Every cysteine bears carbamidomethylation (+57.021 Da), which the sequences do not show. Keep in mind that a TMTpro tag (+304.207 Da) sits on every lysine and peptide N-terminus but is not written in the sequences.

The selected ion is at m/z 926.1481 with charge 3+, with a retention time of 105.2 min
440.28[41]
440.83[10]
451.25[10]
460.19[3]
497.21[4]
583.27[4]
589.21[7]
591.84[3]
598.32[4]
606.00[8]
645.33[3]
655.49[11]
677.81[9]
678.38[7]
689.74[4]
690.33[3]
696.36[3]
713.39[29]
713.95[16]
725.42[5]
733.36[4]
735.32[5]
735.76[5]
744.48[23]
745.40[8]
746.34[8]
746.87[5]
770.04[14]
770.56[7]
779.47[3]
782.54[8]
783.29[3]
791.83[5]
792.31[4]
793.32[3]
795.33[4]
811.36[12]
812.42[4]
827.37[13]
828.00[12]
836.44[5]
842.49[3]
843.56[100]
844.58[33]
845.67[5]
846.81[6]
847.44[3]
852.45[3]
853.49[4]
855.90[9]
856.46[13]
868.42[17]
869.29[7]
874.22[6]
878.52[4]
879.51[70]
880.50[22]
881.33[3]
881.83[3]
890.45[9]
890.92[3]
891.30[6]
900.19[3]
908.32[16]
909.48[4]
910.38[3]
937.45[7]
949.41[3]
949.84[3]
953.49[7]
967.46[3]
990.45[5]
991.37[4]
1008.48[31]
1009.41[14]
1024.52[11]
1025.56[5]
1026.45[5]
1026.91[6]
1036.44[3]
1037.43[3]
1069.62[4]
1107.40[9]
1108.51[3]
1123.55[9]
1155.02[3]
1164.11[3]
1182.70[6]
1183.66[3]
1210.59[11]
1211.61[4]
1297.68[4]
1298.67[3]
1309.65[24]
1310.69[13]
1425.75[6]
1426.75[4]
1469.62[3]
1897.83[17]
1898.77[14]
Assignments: y5++ = 440.28, y1+ = 451.25, y2+ = 598.32, b8++ = 655.49, b3+ = 733.36, b9++ = 735.32, y4+ = 782.54, b10++ = 791.83, b11++ = 827.37, y12-NH3++ or y12-H2O++ = 868.42, y5+ = 879.51, y5+ isotope = 880.50, b13++ = 949.41, b5+ = 953.49, y6+ = 1008.48, y6+ isotope = 1009.41, b6+ = 1024.52, b6+ isotope = 1025.56, y7+ = 1123.55, b7+ = 1210.59, b7+ isotope = 1211.61, b8+ = 1309.65, b8+ isotope = 1310.69, b9+ = 1469.62, b13+ = 1897.83, b13+ isotope = 1898.77
Best match: EWLGYAWVCLADEPPSFK - 99%
Elemental formula: C119[13C]14H192N24[15N]4O34S | Monoisotopic mass: 2775.4228 Da | Precursor error: -0.1 ppm | Protein's organism: Streptomyces formicae | Precursor neutral mass: 2775.422 Da

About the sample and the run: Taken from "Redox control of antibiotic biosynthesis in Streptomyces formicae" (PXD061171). The sample is from Streptomyces formicae. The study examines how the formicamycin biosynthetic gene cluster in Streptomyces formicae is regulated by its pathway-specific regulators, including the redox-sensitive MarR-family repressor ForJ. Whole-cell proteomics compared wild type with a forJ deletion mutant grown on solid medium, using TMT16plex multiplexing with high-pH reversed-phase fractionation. Recorded for this sample: material: whole-cell biomass; medium: SFM agar; time: 5 days growth. The peptides result from digestion with trypsin. The fragmentation method was CID, and the measurements were made on Orbitrap Eclipse. Low-resolution MS/MS; allow 0.5 m/z on fragment masses.